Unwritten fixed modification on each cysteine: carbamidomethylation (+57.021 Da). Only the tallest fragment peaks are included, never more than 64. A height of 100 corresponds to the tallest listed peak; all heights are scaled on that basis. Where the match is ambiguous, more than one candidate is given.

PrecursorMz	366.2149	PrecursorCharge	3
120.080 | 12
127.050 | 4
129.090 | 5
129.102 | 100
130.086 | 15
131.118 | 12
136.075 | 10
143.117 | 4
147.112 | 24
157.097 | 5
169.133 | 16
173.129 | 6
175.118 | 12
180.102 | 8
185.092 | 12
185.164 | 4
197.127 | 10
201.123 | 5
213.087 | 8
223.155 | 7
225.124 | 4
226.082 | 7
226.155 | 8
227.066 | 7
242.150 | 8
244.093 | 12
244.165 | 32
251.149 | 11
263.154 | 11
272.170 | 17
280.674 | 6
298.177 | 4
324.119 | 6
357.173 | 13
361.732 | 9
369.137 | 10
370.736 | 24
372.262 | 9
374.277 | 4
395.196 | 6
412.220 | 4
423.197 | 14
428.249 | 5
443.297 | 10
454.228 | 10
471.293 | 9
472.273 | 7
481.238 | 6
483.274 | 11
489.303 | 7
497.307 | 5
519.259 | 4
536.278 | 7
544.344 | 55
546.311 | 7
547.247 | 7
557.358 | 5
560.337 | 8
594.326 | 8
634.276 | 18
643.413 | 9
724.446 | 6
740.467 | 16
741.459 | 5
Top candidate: IQDPVTAKPK (confidence 99%)
Calculated mass: 1095.6288 Da; Error: -5.4 ppm; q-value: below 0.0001; Residues the ladder does not order: I1-Q2
What each peak is: 147.112: y1 | 244.165: y2 | 372.262: y3 | 443.297: y4 | 544.344: y5 | 643.413: y6 | 740.467: y7 | 370.736: y7²⁺ | 428.249: y8²⁺ | 242.150: b2 | 357.173: b3 | 454.228: b4 | 129.102: y1-H2O | 130.086: y1-NH3 | 226.155: y2-H2O | 361.732: y7-H2O²⁺ | 483.274: y9-H2O²⁺ | 225.124: b2-NH3 | 298.177: int(PVT) | 497.307: int(PVTAK)
Another precursor seems to contribute: HLDGIADVKK [z=3] - 251.149: b2 | 374.277: y3 | 423.197: b4 | 489.303: y4 | 536.278: b5 | 560.337: y5

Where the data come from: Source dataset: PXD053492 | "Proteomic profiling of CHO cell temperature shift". Material from Cricetulus griseus was analysed. The sample: strain: CHO-K1 (monoclonal antibody producing); material: cells; medium: SFM-II; treatment: temperature shift to 31 °C. Peptides were produced with trypsin as the protease. Instrument: Orbitrap Eclipse, HCD.